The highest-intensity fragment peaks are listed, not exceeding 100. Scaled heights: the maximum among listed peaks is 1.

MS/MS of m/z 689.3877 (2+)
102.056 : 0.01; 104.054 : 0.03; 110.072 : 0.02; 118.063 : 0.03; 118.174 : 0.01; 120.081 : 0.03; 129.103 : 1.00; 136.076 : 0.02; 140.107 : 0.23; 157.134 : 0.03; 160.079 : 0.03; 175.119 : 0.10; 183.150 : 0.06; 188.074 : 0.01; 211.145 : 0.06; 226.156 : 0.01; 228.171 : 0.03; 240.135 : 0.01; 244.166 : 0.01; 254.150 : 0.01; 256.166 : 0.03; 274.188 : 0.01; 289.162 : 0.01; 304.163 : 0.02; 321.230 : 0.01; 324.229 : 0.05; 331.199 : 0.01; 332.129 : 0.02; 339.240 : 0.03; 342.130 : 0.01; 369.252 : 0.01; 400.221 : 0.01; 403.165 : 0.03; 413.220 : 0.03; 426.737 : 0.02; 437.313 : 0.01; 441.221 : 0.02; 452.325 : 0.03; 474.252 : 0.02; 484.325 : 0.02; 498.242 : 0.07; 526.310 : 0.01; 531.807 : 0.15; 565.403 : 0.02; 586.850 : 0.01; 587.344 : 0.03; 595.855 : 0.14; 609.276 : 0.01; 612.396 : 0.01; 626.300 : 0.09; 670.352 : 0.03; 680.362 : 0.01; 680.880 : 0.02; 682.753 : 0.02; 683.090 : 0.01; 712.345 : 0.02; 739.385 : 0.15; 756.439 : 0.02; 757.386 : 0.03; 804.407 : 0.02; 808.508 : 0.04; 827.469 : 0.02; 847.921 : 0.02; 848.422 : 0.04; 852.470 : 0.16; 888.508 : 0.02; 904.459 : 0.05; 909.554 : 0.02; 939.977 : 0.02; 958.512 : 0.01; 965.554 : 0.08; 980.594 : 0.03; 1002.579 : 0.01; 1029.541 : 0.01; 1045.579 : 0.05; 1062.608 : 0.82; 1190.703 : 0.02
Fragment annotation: none made
Call: unassigned

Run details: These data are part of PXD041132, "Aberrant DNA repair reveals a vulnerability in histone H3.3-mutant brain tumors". Sample origin: Homo sapiens. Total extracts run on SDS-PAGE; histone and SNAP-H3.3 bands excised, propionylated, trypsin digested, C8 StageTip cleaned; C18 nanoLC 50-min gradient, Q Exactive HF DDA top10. Conditions of this sample: strain: U2OS; material: cells (histone gel bands from total extract). Cleaved with trypsin. Instrument: Q Exactive HF; fragmentation: HCD.